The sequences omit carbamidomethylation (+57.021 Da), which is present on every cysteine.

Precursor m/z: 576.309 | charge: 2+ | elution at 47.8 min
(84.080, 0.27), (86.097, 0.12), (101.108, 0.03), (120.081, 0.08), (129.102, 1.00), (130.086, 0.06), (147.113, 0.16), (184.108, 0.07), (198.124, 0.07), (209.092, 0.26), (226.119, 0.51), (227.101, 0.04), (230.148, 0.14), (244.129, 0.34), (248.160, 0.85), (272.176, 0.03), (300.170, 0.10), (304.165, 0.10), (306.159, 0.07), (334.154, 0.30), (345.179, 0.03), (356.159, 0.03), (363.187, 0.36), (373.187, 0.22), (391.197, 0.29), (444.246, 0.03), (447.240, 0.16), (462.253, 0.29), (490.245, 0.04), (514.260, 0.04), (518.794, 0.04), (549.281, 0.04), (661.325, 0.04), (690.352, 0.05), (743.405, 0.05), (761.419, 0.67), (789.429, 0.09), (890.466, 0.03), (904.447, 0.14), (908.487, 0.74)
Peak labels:
147.11 → y1
248.16 → y2
363.19 → y3
462.25 → y4
761.42 → y6
908.49 → y7
518.79 → y8²⁺
244.13 → b2
391.20 → b3
789.43 → b6
904.45 → b7
129.10 → y1-H2O
130.09 → y1-NH3
230.15 → y2-H2O
345.18 → y3-H2O
444.25 → y4-H2O
743.41 → y6-H2O
226.12 → b2-H2O
227.10 → b2-NH3
373.19 → b3-H2O
272.18 → internal WL-CO
300.17 → internal WL
306.16 → internal FW-CO
334.15 → internal FW
447.24 → internal FWL
84.08 → imm(K-NH3)
86.10 → imm(L/I)
101.11 → imm(K)
120.08 → imm(F)
Peptide call: DKFWLVDTK
Probability correct: 99%
Modified residues: none
Theoretical neutral mass: 1150.6023 Da
Share of listed intensity explained: 91%
Bonds covered: 7 of 8
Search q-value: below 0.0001
Species: Sordaria macrospora
Measured neutral mass: 1150.603 Da
Residues the ladder does not order: W4-L5

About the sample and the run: Organism(s): Sordaria macrospora. The peptides come from proteins digested with trypsin.